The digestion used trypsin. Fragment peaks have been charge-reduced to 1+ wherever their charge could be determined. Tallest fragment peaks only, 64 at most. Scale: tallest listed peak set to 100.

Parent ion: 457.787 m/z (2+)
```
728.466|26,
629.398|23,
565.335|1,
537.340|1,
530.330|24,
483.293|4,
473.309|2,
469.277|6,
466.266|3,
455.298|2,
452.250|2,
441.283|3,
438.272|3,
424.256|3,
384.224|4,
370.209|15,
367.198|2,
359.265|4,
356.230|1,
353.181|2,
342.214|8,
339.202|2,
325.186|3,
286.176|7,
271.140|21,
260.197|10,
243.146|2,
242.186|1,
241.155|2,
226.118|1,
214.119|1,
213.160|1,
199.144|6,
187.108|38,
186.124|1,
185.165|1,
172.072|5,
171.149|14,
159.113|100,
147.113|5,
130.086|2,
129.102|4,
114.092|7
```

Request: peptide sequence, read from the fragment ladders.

Taking the precursor at m/z 457.787 with its charge of 2+, we get a neutral mass of 913.559 Da.

Here is the y series, read from the C-terminus and starting from water plus a proton (19.018):
y1 147.113: +128.095 = K
y2 260.197: +113.084 = L/I
y3 359.265: +99.068 = V
y4 473.309: +114.044 = N
y5 530.330: +57.021 = G
y6 629.398: +99.068 = V
y7 728.466: +99.068 = V
Difference between MH+ and the last y ion: 186.10 = maybe S + V; order not shown

From a start of one proton (1.007), the b ions read from the N-terminal end:
b2 187.108: +186.101 = maybe S + V; order not shown
b3 286.176: +99.068 = V

Combined: <gap 186.101>VVGNVLK. These steps give only the mass of each gap. L = Leu or Ile.

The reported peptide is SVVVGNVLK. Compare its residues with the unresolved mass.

186.101 = SV (calculated 186.100)
Its calculated mass is 913.560 Da, and the precursor gives 913.559.

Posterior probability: 99%
Explained peaks: 129.102 y1-H2O, 130.086 y1-NH3, 147.113 y1, 159.113 a2, 171.149 internal-VV-CO, 172.072 internal-GN, 185.165 internal-VL-CO, 186.124 internal-NV-CO, 187.108 b2, 199.144 internal-VV, 213.160 internal-VL, 214.119 internal-NV, 242.186 y2-H2O, 260.197 y2, 271.140 internal-VGN, 286.176 b3, 359.265 y3, 370.209 internal-VVGN, 384.224 internal-GNVL, 424.256 b5-H2O, 455.298 y4-H2O, 473.309 y4, 530.330 y5, 629.398 y6, 728.466 y7